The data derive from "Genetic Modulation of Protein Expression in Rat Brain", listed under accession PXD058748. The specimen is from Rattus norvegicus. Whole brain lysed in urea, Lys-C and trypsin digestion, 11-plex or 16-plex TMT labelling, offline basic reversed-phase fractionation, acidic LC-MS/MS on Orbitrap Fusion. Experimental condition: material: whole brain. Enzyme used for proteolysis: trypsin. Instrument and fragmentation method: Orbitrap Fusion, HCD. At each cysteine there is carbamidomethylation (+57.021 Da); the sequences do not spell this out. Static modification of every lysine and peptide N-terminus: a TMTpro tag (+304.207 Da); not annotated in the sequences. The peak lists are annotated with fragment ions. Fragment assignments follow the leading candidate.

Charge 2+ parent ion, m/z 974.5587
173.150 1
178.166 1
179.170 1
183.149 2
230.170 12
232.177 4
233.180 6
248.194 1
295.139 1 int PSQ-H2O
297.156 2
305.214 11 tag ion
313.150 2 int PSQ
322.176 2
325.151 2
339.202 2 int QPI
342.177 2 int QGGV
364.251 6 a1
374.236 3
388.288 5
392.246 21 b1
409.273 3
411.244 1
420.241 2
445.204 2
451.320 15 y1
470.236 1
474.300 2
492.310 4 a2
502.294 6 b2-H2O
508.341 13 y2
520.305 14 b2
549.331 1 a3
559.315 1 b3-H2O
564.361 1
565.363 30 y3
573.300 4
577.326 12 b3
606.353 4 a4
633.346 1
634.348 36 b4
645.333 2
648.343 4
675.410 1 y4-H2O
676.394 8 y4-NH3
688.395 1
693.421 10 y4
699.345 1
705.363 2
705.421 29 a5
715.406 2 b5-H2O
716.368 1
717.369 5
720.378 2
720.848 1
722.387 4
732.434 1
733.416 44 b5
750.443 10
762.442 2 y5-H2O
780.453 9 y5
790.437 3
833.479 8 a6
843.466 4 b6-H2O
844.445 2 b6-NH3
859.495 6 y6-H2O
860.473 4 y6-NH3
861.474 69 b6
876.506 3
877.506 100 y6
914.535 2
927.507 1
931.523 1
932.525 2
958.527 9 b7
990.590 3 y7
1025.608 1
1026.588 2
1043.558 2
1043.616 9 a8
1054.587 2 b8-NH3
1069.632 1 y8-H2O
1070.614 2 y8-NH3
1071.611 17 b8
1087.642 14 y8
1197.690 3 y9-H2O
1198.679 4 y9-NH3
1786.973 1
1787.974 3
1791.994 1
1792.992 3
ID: SQGGVQPIPSQGGK
Probability correct: 99%
Modifications: only the fixed ones
Formula: C72[13C]14H144N20[15N]4O26
Explained intensity: 82%
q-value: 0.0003
Observed mass: 1947.103 Da
Order not shown by the fragments: none